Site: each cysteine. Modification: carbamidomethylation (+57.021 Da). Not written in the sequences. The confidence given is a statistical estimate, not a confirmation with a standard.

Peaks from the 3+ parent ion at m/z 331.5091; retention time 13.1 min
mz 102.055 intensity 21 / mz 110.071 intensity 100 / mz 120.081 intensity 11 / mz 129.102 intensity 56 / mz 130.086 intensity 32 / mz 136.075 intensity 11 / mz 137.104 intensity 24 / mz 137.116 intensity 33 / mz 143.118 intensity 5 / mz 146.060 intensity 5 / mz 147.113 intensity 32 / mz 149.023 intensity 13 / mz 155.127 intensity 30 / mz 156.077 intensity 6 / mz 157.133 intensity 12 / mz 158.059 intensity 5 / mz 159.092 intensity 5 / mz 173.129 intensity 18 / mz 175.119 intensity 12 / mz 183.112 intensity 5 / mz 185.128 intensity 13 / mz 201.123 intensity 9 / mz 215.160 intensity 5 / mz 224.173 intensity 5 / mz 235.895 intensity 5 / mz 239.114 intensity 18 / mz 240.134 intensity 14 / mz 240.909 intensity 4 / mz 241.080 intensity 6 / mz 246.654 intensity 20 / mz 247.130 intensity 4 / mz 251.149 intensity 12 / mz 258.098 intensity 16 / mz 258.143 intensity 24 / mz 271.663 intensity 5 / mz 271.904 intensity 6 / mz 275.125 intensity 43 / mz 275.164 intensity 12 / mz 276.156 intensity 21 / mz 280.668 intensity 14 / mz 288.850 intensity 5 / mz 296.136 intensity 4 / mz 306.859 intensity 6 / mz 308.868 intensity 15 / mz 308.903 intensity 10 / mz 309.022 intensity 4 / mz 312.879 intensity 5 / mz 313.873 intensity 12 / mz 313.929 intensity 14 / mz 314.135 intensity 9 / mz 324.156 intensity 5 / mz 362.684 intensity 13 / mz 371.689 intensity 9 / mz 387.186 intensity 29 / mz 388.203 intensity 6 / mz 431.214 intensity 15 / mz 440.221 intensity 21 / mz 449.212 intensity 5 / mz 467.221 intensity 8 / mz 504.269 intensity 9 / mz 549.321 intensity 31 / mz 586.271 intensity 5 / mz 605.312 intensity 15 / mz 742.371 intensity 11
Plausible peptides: {"IHHTVEEK": "99%"}
Chemical formula: C43H69N13O14; Share of listed intensity explained: 45%; Bond coverage: 6 of 7; Source protein: Apoptotic chromatin condensation inducer in the nucleus (ACIN1, Q9UKV3); Position in protein: 762-769; Neutral mass: 991.505 Da
Peak annotations: [(147.113, "y1 +K"), (276.156, "y2 +E"), (504.269, "y4 +VE"), (605.312, "y5 +T"), (742.371, "y6 +H"), (371.689, "y6(2+)"), (440.221, "y7(2+) +H"), (251.149, "b2 +IH"), (388.203, "b3 +H"), (129.102, "y1-H2O"), (130.086, "y1-NH3"), (258.143, "y2-H2O"), (387.186, "y3-H2O"), (362.684, "y6-H2O(2+)"), (431.214, "y7-H2O(2+)"), (467.221, "HTVE internal"), (102.055, "imm E"), (110.071, "imm H")]

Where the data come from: Taxon: Homo sapiens. Proteolysis was carried out with trypsin. The fragmentation method was HCD.